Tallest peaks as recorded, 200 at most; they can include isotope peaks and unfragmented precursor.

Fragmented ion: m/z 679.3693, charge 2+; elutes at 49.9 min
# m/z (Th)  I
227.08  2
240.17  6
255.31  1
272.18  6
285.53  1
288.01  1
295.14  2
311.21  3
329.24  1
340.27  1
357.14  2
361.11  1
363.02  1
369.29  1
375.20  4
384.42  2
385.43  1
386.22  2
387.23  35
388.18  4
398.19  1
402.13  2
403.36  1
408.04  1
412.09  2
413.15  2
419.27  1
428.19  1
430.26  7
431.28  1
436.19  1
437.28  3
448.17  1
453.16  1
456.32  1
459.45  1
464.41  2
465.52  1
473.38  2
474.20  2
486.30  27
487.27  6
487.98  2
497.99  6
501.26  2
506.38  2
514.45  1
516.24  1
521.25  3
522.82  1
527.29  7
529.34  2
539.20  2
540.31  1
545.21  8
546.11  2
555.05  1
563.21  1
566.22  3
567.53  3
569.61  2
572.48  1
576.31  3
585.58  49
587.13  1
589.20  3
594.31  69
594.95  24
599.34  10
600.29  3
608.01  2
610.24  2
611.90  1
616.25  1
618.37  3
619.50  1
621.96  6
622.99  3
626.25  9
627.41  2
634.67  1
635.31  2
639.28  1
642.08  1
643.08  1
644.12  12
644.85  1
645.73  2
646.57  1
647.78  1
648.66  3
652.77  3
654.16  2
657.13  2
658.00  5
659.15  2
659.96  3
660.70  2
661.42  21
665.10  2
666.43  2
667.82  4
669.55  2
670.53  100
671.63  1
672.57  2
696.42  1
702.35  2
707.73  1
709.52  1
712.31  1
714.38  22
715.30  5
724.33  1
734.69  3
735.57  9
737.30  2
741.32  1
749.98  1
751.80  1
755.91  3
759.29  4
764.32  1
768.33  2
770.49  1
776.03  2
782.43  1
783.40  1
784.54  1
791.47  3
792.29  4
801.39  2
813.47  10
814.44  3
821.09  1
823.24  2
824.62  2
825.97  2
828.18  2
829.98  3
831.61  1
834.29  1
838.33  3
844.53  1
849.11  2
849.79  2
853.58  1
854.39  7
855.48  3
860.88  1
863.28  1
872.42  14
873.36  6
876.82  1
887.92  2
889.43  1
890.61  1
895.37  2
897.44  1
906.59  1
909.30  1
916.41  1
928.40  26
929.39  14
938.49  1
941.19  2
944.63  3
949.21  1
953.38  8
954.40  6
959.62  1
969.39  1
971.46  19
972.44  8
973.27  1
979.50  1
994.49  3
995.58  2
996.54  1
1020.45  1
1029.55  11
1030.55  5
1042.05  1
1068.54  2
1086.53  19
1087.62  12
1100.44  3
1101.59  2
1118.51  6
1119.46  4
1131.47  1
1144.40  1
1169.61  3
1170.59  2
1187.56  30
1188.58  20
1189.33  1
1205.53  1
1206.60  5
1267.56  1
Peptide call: AVTGTDVDIVFSK(+6)
Assignment confidence: very strong, 99%
Modified residues: a heavy SILAC label on K13
Molecular formula: C54[13C]6H98N14O21
Share of listed intensity explained: 62%
Bonds covered: 10 of 12
Source protein: Tubulin polymerization-promoting protein family member 3 (Tppp3, Q9CRB6)
Position in protein: 49-61
Neutral mass: 1356.724 Da
Order not shown by the fragments: A1-V2, S12-K13
Fragment assignments: 670.53: prec-H2O^2, 594.31: y11^2, 387.23: y3, 1187.56: y11, 486.30: y4, 928.40: y8, 714.38: y6, 1188.58: y11+i, 1086.53: y10, 971.46: b10, 872.42: b9, 929.39: y8+i, 1087.62: y10+i, 644.12: y12^2 or b7, 1029.55: y9, 813.47: y7, 599.34: y5, 626.25: b7-H2O, 972.44: b10+i, 953.38: b10-H2O, 545.21: b6, 430.26: b5, 854.39: b9-H2O, 527.29: b6-H2O, 873.36: b9+i, 240.17: y2, 272.18: b3, 487.27: y4+i, 1118.51: b11, 954.40: b10-H2O+i, 1030.55: y9+i, 715.30: y6+i, 759.29: b8, 388.18: y3+i, 1119.46: b11+i, 1169.61: y11-H2O, 311.21: b4-H2O, 1100.44: b11-H2O, 855.48: b9-H2O+i, 600.29: y5+i, 814.44: y7+i, 1068.54: y10-H2O, 546.11: b6+i, 412.09: b5-H2O, 402.13: a5, 627.41: b7-H2O+i, 1101.59: b11-H2O+i, 431.28: b5+i

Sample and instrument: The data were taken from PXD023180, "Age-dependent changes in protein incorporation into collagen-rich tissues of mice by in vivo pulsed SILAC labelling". The sample material stems from Mus musculus. Male mice were fed a heavy-lysine SILAC diet for 3-week pulses at different ages (weaning to 7 weeks, with or without a 3-week light chase; 12–15 weeks; 42–45 weeks). The study measured new protein incorporation into cartilage, bone, skin and plasma to follow proteome turnover during skeletal growth and ageing. Conditions of this sample: treatment: pulsed SILAC heavy lysine diet. Digestion: trypsin. Fragmentation | CID. MS2 resolution: low (0.5 m/z tolerance).